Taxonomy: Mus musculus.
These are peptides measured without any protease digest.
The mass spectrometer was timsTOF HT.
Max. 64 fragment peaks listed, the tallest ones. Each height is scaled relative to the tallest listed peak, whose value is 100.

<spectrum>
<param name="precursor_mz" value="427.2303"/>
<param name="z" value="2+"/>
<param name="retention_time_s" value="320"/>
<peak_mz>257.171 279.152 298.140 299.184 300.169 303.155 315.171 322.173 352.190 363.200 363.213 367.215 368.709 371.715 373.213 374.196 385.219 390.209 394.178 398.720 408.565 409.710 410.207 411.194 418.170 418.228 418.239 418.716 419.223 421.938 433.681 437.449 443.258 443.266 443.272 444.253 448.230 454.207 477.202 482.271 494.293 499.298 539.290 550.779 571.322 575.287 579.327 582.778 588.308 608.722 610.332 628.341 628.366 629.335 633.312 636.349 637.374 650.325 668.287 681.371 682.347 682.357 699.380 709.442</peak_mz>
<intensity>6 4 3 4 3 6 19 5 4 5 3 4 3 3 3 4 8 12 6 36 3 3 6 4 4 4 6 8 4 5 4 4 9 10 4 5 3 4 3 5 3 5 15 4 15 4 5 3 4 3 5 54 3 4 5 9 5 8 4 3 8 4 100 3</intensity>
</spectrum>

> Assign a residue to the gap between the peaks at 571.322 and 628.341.
A residue mass of 57.021, that of glycine (G), matches the observed gap of 57.019.

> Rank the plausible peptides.
* GPAGQKPQA, 0.99

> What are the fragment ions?
298.140 y3-NH3; 315.171 y3; 374.196 b8-NH3^2+; 385.219 int. AGQK; 390.209 y8-NH3^2+; 394.178 b5-NH3; 398.720 y8^2+; 411.194 b5; 418.228 precursor-H2O^2+; 418.716 precursor-NH3^2+; 443.258 y4; 482.271 int. QKPQ; 539.290 b6; 571.322 y5; 579.327 int. PAGQKP; 628.341 y6; 636.349 b7; 682.347 y7-NH3; 699.380 y7

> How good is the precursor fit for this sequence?
We calculate m/z 427.2300, so the error is +0.8 ppm.

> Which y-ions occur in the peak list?
y3, y4, y5, y6, y7 and y8.